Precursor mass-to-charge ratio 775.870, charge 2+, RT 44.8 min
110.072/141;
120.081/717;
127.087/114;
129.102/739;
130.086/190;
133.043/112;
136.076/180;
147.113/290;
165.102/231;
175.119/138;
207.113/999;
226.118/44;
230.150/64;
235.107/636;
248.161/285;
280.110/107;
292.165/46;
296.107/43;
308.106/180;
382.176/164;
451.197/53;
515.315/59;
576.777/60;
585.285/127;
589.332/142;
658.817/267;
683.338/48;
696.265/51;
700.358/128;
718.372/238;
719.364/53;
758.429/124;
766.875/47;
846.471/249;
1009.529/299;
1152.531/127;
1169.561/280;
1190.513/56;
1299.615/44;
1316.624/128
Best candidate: SFFC[Carbamidomethyl]YKENNLTK
Probability: 99%
Modified residues: carbamidomethylation on C4
Formula: C70H103N17O21S
Monoisotopic mass: 1549.7235 Da
Intensity explained: 85%
Source protein: HSac2 domain-containing protein (DPMN_128953, A0A9D4H3U8)
Protein positions: 93-104
Taxon: Dreissena polymorpha
Measured neutral mass: 1549.725 Da
Order not shown by the fragments: S1-F2, N8-L10
Interpreted peaks:
110.072/141 <?>;
120.081/717 <imm F>;
127.087/114 <?>;
129.102/739 <y1-18>;
130.086/190 <y1-17>;
133.043/112 <imm C(cam)>;
136.076/180 <imm Y>;
147.113/290 <y1>;
165.102/231 <?>;
175.119/138 <?>;
207.113/999 <a2>;
226.118/44 <?>;
230.150/64 <y2-18>;
235.107/636 <b2>;
248.161/285 <y2>;
280.110/107 <int FC[Carbamidomethyl]-28>;
292.165/46 <int YK>;
296.107/43 <?>;
308.106/180 <int FC[Carbamidomethyl]>;
382.176/164 <b3>;
451.197/53 <?>;
515.315/59 <?>;
576.777/60 <y9-17(2+)>;
585.285/127 <y9(2+)>;
589.332/142 <y5>;
658.817/267 <y10(2+)>;
683.338/48 <?>;
696.265/51 <?>;
700.358/128 <y6-18>;
718.372/238 <y6>;
719.364/53 <?>;
758.429/124 <?>;
766.875/47 <?>;
846.471/249 <y7>;
1009.529/299 <y8>;
1152.531/127 <y9-17>;
1169.561/280 <y9>;
1190.513/56 <?>;
1299.615/44 <y10-17>;
1316.624/128 <y10>

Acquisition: Source organism: Dreissena polymorpha. Proteolytic enzyme: trypsin. For these measurements the instrument was Q Exactive.